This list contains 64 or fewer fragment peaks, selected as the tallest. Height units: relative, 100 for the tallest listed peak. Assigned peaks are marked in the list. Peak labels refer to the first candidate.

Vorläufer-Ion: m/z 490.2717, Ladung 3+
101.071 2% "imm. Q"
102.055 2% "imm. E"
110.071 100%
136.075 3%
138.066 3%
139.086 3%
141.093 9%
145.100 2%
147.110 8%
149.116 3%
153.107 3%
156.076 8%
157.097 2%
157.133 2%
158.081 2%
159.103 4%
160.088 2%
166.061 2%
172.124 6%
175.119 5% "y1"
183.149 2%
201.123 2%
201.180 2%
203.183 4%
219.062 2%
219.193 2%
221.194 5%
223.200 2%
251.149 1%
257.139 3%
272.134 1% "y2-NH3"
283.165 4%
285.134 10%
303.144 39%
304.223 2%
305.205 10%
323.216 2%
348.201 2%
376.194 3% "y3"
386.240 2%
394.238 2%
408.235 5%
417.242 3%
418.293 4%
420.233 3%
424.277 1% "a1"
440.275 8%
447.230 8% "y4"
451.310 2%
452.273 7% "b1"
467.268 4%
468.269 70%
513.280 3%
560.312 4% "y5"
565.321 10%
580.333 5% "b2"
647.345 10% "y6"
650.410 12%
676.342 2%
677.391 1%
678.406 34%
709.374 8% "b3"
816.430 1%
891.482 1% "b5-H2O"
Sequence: [iTRAQ8plex]-FQELSLASNR
Conf.: 90%
Molecular formula: C57[13C]7H105N18[15N]O20
Precursor mass error: -3.8 ppm
Cleavages seen: 8 of 9
From protein: Putative leucine-rich glioma-inactivated protein 1-like (C7M84_006289, A0A3R7MFS1)
Position in protein: 45-54
Protein's organism: Penaeus vannamei

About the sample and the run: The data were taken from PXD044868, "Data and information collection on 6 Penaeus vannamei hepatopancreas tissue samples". Organism of origin: Penaeus vannamei. Experimental condition: material: hepatopancreas; treatment: white spot syndrome virus infection; time: 12 h post infection. Digested with trypsin. What were the spectra measured on? Q Exactive HF.